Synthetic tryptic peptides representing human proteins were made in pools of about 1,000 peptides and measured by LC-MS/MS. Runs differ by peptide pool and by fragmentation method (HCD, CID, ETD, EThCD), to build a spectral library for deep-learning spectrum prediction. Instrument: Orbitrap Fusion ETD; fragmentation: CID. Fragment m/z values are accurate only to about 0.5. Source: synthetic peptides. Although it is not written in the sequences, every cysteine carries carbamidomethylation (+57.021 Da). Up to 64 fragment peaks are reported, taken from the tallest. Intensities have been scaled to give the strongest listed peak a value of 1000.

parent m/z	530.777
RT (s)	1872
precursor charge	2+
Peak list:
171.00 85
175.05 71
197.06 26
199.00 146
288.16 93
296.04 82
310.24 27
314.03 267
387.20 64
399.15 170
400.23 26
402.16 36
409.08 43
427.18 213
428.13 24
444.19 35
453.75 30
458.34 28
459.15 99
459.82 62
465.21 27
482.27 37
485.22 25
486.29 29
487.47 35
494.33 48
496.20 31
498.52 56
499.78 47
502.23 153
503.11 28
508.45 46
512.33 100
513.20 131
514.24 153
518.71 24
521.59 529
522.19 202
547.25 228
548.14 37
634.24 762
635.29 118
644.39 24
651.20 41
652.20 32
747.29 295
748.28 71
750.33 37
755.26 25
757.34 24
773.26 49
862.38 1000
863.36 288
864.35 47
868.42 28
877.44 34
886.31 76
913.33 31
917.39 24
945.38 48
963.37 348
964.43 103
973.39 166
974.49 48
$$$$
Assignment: PTDLSCVIR (0.99)
Calculated mass: 1059.5383 Da | Neutral mass: 1059.539 Da | Order taken from the database: none
Peak annotations: 171.00 a2+, 175.05 y1+, 199.00 b2+, 288.16 y2+, 296.04 b3-H2O+, 314.03 b3+, 387.20 y3+, 399.15 a4+, 409.08 b4-H2O+, 427.18 b4+, 428.13 b4+ iso1, 482.27 y8++, 496.20 b5-H2O+, 514.24 b5+, 521.59 precursor-H2O++, 547.25 y4+, 548.14 y4+ iso1, 634.24 y5+, 635.29 y5+ iso1, 747.29 y6+, 748.28 y6+ iso1, 755.26 b7-H2O+, 773.26 b7+, 862.38 y7+, 863.36 y7+ iso1, 868.42 b8-H2O+, 886.31 b8+, 945.38 y8-H2O+, 963.37 y8+, 964.43 y8+ iso1